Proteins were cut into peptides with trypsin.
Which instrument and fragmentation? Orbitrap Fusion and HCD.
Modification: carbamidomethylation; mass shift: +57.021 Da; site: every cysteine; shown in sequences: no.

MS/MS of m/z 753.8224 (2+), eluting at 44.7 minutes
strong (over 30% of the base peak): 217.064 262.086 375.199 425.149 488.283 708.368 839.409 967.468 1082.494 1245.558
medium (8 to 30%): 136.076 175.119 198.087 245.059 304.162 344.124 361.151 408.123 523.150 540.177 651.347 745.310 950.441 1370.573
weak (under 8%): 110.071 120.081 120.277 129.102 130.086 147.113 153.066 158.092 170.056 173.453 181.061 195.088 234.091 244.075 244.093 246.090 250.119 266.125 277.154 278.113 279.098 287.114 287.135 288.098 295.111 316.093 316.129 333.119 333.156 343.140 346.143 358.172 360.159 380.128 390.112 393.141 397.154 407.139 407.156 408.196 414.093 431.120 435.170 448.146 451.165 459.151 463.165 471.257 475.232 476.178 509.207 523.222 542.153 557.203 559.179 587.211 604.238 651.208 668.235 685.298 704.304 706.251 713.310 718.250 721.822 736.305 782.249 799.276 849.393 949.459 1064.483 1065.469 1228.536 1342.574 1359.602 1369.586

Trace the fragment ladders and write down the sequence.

The 2+ precursor at m/z 753.8224 corresponds to a neutral mass of 1505.630 Da.

y ladder, read from the C-terminal end, beginning with water plus a proton (19.018):
y1 175.119: +156.101 = R
y2 304.162: +129.043 = E
y3 375.199: +71.037 = A
y4 488.283: +113.084 = L/I
y5 651.347: +163.064 = Y
y6 708.368: +57.021 = G
y7 839.409: +131.041 = M
y8 967.468: +128.059 = Q
y9 1082.494: +115.026 = D
y10 1245.558: +163.064 = Y
y11 1359.602: +114.044 = N
Gap from the last y ion to MH+: 147.04 = M(+15.99)

Here is the b series, read from the N-terminus and starting from a proton (1.007):
b2 262.086: +261.079 = a gap (could be C(+57.02) + T, or M(+15.99) + N, in either order)
b3 425.149: +163.063 = Y
b4 540.177: +115.028 = D
b5 668.235: +128.058 = Q
b6 799.276: +131.041 = M

We match the spectrum to M[+15.9949]NYDQMGYLAER, calculated mass 1505.628 Da. The steps do not tell L from I, so the letters chosen there are not shown by the ladders.

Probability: 99%
Assignments: y6 708.368 | y9 1082.494 | y7 839.409 | b2 262.086 | y8 967.468 | y10 1245.558 | y3 375.199 | b3 425.149 | y4 488.283 | y1 175.119 | y8-NH3 950.441 | imm. Y 136.076 | y5 651.347 | b2-CH4SO 198.087 | y2 304.162 | b4 540.177 | b2-NH3 245.059 | b3-CH4SO 361.151 | b3-NH3 408.123 | prec-NH3^2 745.310 | b4-NH3 523.150 | y11 1359.602 | b5 668.235 | y9-NH3 1065.469 | b4-CH4SO 476.178 | b5-NH3 651.208 | a3 397.154 | y8-H2O 949.459 | b3-H2O 407.139 | int DQ 244.093 | y3-NH3 358.172 | int YDQ 407.156 | int NY-CO 250.119 | int NY 278.113 | b2-H2O 244.075 | b6 799.276 | a2 234.091 | int YD 279.098 | y10-NH3 1228.536 | int YL 277.154 | y4-NH3 471.257 | prec-CH4SO^2 721.822 | int NYD 393.141 | y8-H2O^2 475.232 | y1-NH3 158.092 | y2-NH3 287.135 | y9-H2O 1064.483 | b6-NH3 782.249 | b5-CH4SO 604.238 | y11-NH3 1342.574